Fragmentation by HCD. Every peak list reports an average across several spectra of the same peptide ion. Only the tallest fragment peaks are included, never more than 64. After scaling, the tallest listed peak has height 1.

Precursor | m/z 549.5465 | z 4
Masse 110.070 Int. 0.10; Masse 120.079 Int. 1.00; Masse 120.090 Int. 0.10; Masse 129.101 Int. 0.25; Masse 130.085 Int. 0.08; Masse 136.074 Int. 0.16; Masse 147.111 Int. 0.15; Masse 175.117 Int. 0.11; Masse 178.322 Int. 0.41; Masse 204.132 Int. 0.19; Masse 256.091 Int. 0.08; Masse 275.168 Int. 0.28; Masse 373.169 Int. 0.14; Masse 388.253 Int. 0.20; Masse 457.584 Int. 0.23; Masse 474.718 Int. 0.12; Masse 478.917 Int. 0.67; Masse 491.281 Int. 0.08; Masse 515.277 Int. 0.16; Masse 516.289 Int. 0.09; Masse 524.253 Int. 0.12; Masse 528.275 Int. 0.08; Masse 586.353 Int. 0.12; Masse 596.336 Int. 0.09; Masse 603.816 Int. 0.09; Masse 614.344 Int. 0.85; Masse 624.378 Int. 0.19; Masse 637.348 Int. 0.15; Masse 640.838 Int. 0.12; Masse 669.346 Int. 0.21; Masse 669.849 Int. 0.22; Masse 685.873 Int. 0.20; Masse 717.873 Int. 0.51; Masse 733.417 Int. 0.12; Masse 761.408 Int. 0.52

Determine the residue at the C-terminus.
Lysine (K).

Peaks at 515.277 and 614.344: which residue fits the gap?
The gap equals 99.067 and corresponds to valine (V), which has a residue mass of 99.068.

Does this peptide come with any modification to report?
Modified: yes (deamidation on N3 and oxidation on M16).

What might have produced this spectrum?
KLN[+0.9840]SAVFPGGQGGPLM[+15.9949]HVIAGK
Posterior probability: 0.99

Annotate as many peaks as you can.
110.070 -> imm H | 120.079 -> imm F | 129.101 -> y1-H2O | 130.085 -> y1-NH3 | 147.111 -> y1 | 204.132 -> y2 | 275.168 -> y3 | 373.169 -> int(N[+0.9840]SAV) | 388.253 -> y4 | 478.917 -> y15^3+ | 491.281 -> y9^2+ | 515.277 -> b5 | 516.289 -> b5 isotope | 586.353 -> a6 | 596.336 -> b6-H2O | 603.816 -> y12-NH3^2+ | 614.344 -> b6 | 624.378 -> y6 | 637.348 -> y14-CH4SO^2+ | 640.838 -> y13^2+ | 669.346 -> y14^2+ | 669.849 -> y14^2+ isotope | 685.873 -> y15-CH4SO^2+ | 717.873 -> y15^2+ | 733.417 -> a7 | 761.408 -> b7

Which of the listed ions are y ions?
y1, y2, y3, y4, y6, y9, y13, y14 and y15.

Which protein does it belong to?
Serine hydroxymethyltransferase (glyA, P0A825), residues 251 to 272.

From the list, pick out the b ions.
b5, b6 and b7.